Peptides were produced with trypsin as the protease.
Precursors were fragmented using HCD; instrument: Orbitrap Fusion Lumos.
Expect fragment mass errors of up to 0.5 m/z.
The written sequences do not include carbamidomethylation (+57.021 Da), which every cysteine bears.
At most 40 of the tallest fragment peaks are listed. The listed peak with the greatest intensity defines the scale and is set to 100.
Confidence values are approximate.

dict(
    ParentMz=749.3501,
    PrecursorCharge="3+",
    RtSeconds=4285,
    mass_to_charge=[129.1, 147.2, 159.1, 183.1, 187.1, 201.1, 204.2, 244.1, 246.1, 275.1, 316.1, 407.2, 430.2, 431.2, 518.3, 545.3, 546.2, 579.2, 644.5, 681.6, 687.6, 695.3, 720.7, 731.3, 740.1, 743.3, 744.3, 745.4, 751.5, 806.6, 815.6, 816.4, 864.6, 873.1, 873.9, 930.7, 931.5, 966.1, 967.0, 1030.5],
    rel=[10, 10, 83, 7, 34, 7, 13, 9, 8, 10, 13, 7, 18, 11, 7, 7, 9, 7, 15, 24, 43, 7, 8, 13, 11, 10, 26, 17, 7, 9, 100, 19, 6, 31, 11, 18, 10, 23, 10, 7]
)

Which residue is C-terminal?
Lysine, i.e. K.

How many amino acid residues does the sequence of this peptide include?
Length: 20 residues.

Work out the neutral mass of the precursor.
The value is 2245.028 Da, the product of (m/z − 1.00728) and 3.

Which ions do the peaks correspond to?
147.2 [y(1) +K]; 204.2 [y(2) +G]; 430.2 [y(4) +PE]; 744.3 [y(7) +PGC]; 815.6 [y(14)^2]; 873.1 [y(15)^2 +D]; 930.7 [y(16)^2 +D]; 966.1 [y(17)^2 +A]; 644.5 [y(17)^3]; 1030.5 [y(18)^2 +E]; 687.6 [y(18)^3]; 720.7 [y(19)^3 +V]; 187.1 [b(2) +SV]; 316.1 [b(3) +E]; 695.3 [b(12)^2]; 129.1 [y(1)-H2O]; 806.6 [y(14)-H2O^2]; 159.1 [a(2)]

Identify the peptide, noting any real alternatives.
1. SVEADDPFKDRELPGCPEGK (prob. 99%)